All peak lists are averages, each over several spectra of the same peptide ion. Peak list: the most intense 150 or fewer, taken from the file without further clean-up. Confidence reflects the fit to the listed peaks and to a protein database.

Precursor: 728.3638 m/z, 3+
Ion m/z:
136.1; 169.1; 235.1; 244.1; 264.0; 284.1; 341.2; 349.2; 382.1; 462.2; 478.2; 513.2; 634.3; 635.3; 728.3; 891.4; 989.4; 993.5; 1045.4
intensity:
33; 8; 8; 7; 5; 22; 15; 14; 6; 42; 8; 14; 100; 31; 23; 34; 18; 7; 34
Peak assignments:
y3 +SSR: 349.2
y4 +L: 462.2
y6 +GD: 634.3
y8 +WA: 891.4
y10 +GP: 1045.4
b5: 513.2
y2-H2O: 244.1
imm Y: 136.1
y6 iso1: 635.3
Call: AILNTIFDSYGPWAGDLSSR (high)
Chemical formula: C99H147N25O31
Calculated monoisotopic mass: 2182.0695 Da
Order not fixed by the main ion series: A1-T5, I6-Y10, G11-P12, W13-A14, G15-D16, S18-R20

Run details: Sample: Zea mays. The technique used to fragment the peptides was HCD. Fragment tolerance: 0.5 m/z.